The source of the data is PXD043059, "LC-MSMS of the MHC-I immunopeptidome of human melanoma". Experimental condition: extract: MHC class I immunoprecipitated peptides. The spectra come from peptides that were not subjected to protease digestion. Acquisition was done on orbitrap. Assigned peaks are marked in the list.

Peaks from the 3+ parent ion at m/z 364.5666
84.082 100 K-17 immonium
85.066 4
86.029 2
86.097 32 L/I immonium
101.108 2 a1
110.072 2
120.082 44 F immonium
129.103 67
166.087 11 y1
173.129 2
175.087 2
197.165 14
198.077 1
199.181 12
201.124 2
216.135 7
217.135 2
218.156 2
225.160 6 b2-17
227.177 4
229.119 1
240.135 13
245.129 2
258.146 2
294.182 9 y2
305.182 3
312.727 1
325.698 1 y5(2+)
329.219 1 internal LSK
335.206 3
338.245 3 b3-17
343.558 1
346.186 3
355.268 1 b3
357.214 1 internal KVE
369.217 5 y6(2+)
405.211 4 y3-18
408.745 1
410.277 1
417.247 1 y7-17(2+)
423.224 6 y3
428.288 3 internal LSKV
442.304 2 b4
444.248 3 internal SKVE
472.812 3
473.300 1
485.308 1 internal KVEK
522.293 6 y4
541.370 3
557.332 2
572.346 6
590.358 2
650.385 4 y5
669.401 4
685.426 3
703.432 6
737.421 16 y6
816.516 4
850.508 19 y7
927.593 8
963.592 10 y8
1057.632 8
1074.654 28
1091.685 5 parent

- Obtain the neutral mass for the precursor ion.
  The expression (m/z − 1.00728) × 3 evaluates to 1090.678 Da.

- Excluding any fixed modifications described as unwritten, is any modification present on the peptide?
  Modifications to report: none.

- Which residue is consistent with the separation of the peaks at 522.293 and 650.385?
  The gap amounts to 128.092; the matching residue is lysine (K) at residue mass 128.095.

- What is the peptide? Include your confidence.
  KILSKVEKF
Confidence: 0.99